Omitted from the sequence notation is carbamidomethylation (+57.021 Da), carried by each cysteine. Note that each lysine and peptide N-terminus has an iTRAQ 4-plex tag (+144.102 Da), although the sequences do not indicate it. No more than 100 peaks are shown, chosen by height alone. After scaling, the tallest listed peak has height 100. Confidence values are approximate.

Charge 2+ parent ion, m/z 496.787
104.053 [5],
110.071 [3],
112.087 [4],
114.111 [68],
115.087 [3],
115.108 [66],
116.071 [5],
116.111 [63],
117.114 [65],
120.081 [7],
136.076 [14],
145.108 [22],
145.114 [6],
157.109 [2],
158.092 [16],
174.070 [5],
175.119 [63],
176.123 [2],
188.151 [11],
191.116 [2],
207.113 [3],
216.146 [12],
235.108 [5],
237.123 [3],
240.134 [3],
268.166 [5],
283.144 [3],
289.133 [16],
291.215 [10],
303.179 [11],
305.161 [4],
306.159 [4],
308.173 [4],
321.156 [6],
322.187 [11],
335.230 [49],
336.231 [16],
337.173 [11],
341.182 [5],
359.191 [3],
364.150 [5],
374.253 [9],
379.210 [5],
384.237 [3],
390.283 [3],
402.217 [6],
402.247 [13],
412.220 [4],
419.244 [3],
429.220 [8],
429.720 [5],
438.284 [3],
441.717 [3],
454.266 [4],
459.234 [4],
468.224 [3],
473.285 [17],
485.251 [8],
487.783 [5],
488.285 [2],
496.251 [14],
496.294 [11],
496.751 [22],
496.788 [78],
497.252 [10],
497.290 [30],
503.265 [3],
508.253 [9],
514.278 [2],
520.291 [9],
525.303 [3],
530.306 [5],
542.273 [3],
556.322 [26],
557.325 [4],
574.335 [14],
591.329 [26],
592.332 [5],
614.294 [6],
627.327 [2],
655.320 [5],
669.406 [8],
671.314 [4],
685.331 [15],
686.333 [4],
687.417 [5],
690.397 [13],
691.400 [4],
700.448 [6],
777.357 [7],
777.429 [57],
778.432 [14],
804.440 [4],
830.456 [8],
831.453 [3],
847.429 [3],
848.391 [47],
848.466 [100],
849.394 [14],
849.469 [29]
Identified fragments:
104.053 → imm. M
112.087 → imm. R-NH3
114.111 → reporter ion
115.108 → reporter ion
116.111 → reporter ion
117.114 → reporter ion
145.108 → intact tag
157.109 → y1-H2O
158.092 → y1-NH3
175.119 → y1
176.123 → y1 iso1
188.151 → a1
216.146 → b1
289.133 → y2-NH3
303.179 → b2
306.159 → y2
359.191 → int(SVAT)
374.253 → a3
384.237 → b3-H2O
402.217 → y3-NH3
402.247 → b3
419.244 → y3
473.285 → b4
487.783 → precursor-H2O^2
488.285 → precursor-H2O^2 iso1
496.788 → precursor^2
497.290 → precursor^2 iso1
503.265 → y4-NH3
520.291 → y4
556.322 → b5-H2O
557.325 → b5-H2O iso1
574.335 → b5
591.329 → y5
592.332 → y5 iso1
669.406 → b6-H2O
687.417 → b6
690.397 → y6
691.400 → y6 iso1
777.429 → y7
778.432 → y7 iso1
Best match: ASVATLMR
Conf.: 99%
Mods: only the fixed ones
Molecular formula: C39[13C]3H77N12[15N]O12S
Intensity explained: 58%
Bonds covered: 7 of 7
Source protein: Unconventional myosin-Ib (Myo1b, P46735)
Location: 576-583
Neutral mass: 991.559 Da
Order not shown by the fragments: none

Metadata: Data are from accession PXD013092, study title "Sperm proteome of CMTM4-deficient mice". Source species: Mus musculus. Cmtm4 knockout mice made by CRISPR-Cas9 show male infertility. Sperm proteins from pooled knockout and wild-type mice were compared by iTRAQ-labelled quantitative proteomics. Sample conditions: material: sperm; itraq mix: Cmtm4 knockout and wild type. Cleavage enzyme: trypsin. Instrument | Q Exactive.